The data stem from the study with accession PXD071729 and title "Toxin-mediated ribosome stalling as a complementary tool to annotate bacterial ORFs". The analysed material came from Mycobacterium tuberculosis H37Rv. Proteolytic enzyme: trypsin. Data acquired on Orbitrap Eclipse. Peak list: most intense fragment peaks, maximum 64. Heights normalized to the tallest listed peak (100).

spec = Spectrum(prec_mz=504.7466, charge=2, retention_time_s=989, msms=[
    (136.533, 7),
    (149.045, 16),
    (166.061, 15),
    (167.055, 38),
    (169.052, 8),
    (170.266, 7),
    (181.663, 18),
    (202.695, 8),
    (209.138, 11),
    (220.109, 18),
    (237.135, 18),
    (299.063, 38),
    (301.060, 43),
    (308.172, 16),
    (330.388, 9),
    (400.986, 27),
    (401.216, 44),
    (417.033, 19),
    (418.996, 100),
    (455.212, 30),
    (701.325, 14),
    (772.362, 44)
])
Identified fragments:
401.216 → y3
701.325 → y6
772.362 → y7
455.212 → y8 2+
237.135 → b2
308.172 → b3
209.138 → a2
Sequences that fit:
* VHAANDPER (secure, 99%)
Matched intensity: 32%
Protein match: Flavin-dependent monooxygenase, oxygenase subunit HsaA (hsaA, P9WJA1)
Residues: 367-375
Taxon: Mycobacterium tuberculosis
Precursor neutral mass: 1007.479 Da
Order not shown by the fragments: A4-D6, P7-R9